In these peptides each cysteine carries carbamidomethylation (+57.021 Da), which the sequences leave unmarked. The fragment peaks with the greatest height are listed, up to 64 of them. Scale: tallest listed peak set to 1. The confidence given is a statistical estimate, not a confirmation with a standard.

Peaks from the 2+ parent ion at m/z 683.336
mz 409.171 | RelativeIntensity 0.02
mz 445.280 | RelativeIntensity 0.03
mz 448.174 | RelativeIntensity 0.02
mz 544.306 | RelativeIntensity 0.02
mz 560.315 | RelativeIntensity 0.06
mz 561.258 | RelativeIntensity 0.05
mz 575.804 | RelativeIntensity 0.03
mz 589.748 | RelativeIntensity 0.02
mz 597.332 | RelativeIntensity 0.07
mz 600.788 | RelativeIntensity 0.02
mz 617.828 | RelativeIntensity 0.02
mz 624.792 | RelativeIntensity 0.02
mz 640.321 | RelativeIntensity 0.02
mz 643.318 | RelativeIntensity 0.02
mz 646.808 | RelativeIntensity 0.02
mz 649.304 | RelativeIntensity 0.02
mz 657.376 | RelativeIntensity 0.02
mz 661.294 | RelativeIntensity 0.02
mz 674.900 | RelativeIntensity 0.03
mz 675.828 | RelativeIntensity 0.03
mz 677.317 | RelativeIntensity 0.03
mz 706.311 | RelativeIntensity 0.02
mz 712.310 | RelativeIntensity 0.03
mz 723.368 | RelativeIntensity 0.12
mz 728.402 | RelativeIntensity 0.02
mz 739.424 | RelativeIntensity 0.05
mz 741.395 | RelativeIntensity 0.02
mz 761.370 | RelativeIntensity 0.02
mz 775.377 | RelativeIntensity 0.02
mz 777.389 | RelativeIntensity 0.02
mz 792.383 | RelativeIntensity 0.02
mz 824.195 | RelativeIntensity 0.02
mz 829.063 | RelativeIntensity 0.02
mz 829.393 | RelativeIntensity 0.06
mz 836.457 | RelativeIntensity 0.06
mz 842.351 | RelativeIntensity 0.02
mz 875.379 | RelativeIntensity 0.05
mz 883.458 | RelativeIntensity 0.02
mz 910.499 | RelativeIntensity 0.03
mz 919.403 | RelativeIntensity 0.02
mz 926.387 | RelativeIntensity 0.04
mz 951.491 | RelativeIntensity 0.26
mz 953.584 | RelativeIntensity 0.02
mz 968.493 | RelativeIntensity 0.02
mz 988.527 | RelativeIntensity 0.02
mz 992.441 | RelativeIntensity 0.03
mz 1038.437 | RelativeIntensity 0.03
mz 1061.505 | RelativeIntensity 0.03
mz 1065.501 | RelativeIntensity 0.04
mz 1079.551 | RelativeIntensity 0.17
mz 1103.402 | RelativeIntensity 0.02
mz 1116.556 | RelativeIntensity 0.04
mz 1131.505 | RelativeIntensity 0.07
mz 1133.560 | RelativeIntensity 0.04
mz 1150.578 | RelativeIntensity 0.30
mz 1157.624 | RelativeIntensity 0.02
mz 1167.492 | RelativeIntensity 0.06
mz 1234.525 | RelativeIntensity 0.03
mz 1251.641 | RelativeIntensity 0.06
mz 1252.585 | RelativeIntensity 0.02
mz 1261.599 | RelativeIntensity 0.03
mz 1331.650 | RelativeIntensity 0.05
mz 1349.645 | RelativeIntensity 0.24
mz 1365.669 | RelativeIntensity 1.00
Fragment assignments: {"445.280": "y4", "560.315": "y5", "575.804": "y10(2+)", "643.318": "b6", "723.368": "y6", "836.457": "y7", "951.491": "y8", "1061.505": "y9-H2O", "1079.551": "y9", "1133.560": "y10-NH3", "1150.578": "y10", "1261.599": "y11-NH3", "1365.669": "precursor"}
Best hit: SQAQDLYDGLQK (99%)
Matched intensity: 56%
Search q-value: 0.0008
Neutral mass: 1364.657 Da
Order taken from the database: S1-Q2, G9-K12

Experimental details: Taxon: Phytophthora nicotianae. The protein sample was treated with trypsin for digestion. Instrument | timsTOF Pro.